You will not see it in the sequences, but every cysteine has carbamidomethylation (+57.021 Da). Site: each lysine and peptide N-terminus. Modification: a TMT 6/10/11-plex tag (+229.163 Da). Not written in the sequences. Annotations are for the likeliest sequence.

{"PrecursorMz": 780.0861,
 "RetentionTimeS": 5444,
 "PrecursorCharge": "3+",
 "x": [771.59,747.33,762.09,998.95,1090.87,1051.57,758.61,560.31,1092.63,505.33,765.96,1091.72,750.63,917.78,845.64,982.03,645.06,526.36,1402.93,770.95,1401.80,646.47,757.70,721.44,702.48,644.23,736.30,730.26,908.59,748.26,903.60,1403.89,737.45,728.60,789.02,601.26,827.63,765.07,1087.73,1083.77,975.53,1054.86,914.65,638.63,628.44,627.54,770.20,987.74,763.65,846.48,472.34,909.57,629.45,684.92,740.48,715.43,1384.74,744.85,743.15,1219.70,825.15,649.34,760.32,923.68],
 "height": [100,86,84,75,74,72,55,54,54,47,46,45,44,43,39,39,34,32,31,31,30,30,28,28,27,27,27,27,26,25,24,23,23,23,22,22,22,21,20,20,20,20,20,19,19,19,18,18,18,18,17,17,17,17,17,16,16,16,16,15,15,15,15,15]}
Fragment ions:
y7: 1051.57
b5^2: 560.31
b2: 505.33
y12^2: 917.78
b11^2: 845.64
b13^2: 982.03
y7^2: 526.36
y4-H2O: 702.48
b7^2: 644.23
b9^2: 736.30
y10^2: 789.02
y13^2: 975.53
y2-NH3: 472.34
b8: 1384.74
y9: 1219.70
y3: 649.34
Call: CDQEKPAPSFACLK - secure
Modifications: only the fixed ones
Chemical formula: C94[13C]12H171N22[15N]3O29S2
Mass error: -2.8 ppm
Share of listed intensity explained: 26%
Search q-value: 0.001
Measured neutral mass: 2337.236 Da

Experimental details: Species: Homo sapiens. enzyme=trypsin. Peptides were fragmented with CID and the spectra were recorded on Orbitrap Fusion Lumos. Low-resolution MS/MS; allow 0.5 m/z on fragment masses.